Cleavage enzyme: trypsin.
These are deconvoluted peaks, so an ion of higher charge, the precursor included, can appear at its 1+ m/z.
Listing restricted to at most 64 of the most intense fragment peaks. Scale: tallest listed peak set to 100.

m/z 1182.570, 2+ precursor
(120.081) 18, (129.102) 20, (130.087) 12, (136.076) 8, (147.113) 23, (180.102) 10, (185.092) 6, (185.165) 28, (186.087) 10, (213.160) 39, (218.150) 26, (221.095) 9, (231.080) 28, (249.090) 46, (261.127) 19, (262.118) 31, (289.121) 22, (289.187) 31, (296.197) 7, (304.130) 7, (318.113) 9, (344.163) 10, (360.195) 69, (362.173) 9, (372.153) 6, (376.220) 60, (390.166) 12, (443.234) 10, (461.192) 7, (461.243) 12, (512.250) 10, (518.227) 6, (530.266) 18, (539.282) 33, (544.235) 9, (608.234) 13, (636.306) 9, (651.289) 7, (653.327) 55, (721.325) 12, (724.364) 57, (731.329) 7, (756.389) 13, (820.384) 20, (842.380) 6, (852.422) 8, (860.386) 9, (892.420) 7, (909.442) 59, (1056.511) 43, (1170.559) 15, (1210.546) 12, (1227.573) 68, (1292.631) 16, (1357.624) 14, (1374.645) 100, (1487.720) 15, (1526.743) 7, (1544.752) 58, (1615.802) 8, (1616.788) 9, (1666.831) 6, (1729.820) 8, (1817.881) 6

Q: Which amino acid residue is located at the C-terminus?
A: Lysine, K.

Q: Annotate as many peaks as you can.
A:
y1: 147.113
y2: 218.150
y3: 289.187
y4: 376.220
y5: 539.282
y6: 653.327
y7: 724.364
y8: 852.422
y9: 909.442
y10: 1056.511
y11: 1170.559
y12: 1227.573
y13: 1374.645
y14: 1487.720
y15: 1544.752
y17: 1729.820
b2: 213.160
b3: 360.195
b4: 461.243
b8: 820.384
y1-H2O: 129.102
y1-NH3: 130.087
y9-NH3: 892.420
y12-NH3: 1210.546
y13-NH3: 1357.624
y15-H2O: 1526.743
b3-CH4SO: 296.197
b4-H2O: 443.234
b5-H2O: 530.266
b8-CH4SO: 756.389
b9-NH3: 860.386
a2: 185.165
internal NA: 186.087
internal M(ox)T-CO: 221.095
internal M(ox)T-H2O: 231.080
internal M(ox)T: 249.090
internal IM(ox): 261.127
internal NF: 262.118
internal IM(ox)T-H2O: 344.163
internal IM(ox)T: 362.173
immonium F: 120.081
immonium Y: 136.076

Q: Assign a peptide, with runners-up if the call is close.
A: VIM(ox)TSSNAGIFGNFGQANYSAAK (secure)